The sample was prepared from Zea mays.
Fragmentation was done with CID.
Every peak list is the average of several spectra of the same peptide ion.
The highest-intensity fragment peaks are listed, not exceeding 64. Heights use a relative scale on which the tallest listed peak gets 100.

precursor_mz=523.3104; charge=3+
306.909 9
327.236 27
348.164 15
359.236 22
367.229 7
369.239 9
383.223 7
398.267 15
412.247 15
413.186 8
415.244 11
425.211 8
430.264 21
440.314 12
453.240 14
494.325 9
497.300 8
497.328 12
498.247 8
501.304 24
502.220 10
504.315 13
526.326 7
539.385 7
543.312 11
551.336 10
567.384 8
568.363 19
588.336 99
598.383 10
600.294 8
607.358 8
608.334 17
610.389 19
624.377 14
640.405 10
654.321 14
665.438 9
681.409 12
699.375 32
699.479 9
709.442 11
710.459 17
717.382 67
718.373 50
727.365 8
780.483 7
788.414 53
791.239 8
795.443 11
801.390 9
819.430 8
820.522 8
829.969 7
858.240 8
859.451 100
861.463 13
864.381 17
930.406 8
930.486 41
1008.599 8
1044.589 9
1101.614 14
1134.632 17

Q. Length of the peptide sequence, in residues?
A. Residues: 17.

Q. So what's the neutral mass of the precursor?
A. 1566.909 Da, obtained as 3 × (m/z − 1.00728).

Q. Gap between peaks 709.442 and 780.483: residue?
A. Here the gap is 71.041, a match for alanine (A) with its residue mass of 71.037.

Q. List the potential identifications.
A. ALAVLGLAAAESAAALR (0.99)

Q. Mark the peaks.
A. y3 at 359.236 | y4 at 430.264 | y5 at 501.304 | y6 at 588.336 | y7-H2O at 699.375 | b8 at 709.442 | y7 at 717.382 | y7 M+1 at 718.373 | b9 at 780.483 | y8 at 788.414 | y9 at 859.451 | y10 at 930.486

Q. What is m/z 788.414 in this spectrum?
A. At m/z 788.414 the ion is y8, which denotes the last 8 residues (AESAAALR), charge 1+.

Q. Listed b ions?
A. b8 and b9.